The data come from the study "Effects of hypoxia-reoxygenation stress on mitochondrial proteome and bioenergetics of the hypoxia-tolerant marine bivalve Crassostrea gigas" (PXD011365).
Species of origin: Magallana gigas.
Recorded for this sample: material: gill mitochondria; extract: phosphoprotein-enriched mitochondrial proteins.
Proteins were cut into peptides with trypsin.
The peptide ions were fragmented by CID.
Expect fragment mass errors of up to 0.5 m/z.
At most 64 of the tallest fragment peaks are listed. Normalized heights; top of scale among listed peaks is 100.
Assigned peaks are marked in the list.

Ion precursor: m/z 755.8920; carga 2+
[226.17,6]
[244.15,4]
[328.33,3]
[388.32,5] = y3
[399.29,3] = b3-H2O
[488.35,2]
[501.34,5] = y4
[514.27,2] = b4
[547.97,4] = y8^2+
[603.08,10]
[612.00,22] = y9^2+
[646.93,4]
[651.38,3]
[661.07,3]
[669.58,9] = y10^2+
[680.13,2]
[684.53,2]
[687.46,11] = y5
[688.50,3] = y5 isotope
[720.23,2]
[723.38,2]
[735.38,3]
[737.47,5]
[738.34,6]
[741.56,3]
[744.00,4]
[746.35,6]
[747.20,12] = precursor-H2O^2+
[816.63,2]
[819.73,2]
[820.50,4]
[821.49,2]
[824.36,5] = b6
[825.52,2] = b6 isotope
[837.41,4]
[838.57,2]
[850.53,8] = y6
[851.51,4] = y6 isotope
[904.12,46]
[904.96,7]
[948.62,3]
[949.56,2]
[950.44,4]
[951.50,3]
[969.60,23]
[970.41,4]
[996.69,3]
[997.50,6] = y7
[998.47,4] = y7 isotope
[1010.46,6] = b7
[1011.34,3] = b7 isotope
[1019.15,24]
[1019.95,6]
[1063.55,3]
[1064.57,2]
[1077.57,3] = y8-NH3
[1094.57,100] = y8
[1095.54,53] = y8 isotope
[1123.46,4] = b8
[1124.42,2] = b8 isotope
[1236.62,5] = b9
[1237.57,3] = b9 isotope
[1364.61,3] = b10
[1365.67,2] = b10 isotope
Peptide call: (ac)-MDKPFYWLLQK
Match confidence: 0.99
Modifications: acetylation on the N-terminus | Precursor mass error: +0.3 ppm | Matched intensity: 57% | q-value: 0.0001 | From protein: Phosphatidylserine decarboxylase proenzyme, mitochondrial (A0A8W8K9I2) | Position in protein: 1-11 | Organism: Magallana gigas | Stretches of unproven order: none